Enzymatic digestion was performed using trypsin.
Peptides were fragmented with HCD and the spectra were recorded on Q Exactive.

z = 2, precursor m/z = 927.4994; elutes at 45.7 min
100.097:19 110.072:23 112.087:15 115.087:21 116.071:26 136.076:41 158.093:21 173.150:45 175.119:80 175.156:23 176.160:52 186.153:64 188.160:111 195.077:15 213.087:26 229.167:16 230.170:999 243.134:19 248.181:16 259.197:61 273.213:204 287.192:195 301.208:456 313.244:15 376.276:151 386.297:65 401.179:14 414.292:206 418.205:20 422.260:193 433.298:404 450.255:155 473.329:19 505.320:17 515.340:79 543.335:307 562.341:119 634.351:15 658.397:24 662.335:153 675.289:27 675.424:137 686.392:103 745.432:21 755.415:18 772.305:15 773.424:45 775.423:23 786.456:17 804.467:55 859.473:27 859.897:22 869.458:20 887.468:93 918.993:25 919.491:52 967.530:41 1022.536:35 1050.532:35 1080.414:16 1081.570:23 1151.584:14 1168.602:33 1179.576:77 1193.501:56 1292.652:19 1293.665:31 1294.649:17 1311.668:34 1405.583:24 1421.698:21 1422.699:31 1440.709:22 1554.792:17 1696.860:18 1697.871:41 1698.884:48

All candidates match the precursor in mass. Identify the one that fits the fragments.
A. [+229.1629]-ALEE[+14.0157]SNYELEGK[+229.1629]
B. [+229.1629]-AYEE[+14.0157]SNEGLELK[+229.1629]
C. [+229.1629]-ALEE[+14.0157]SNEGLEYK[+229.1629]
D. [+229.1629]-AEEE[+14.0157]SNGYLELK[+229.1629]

Option A. A count of matched b and y ions gives 20 for A, 2 for B, 12 for C and 2 for D.

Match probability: 90%
Peak labels: 376.28 y1, 433.30 y2, 562.34 y3, 675.42 y4, 804.47 y5, 967.53 y6, 1081.57 y7, 1168.60 y8, 1311.67 y9, 1440.71 y10, 301.21 b1, 414.29 b2, 543.34 b3, 686.39 b4, 773.42 b5, 887.47 b6, 1050.53 b7, 1179.58 b8, 1292.65 b9, 1421.70 b10, 658.40 y4-17, 786.46 y5-18, 1151.58 y8-17, 1293.67 y9-18, 1294.65 y9-17, 1422.70 y10-18, 755.42 b5-18, 869.46 b6-18, 273.21 a1, 386.30 a2, 515.34 a3, 745.43 a5, 859.47 a6, 1022.54 a7, 918.99 p-17^2, 243.13 internal-LE, 136.08 Imm-Y, 230.17 intact tag, 919.49 p-17^2 M+1